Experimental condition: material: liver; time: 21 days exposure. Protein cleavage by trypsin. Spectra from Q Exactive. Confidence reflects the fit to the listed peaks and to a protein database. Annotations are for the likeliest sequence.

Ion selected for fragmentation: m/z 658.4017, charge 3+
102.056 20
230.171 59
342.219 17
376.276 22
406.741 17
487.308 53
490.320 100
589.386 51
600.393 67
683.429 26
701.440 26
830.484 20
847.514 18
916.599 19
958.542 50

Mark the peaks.
102.056 imm(E), 230.171 intact tag, 376.276 y1, 487.308 b3, 490.320 y2, 589.386 y3, 600.393 b4, 683.429 b5-H2O, 701.440 b5, 830.484 b6, 916.599 y6, 958.542 b7

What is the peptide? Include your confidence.
1. [+229.1629]-VASITEQVLTLVNK[+229.1629] (99%)

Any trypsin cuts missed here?
It has none.

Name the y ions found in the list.
y1, y2, y3 and y6.

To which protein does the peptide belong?
Dolichyl-diphosphooligosaccharide--protein glycosyltransferase subunit 1 (rpn1, Q8AYB9), residues 466 to 479.

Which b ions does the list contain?
b3, b4, b5, b6 and b7.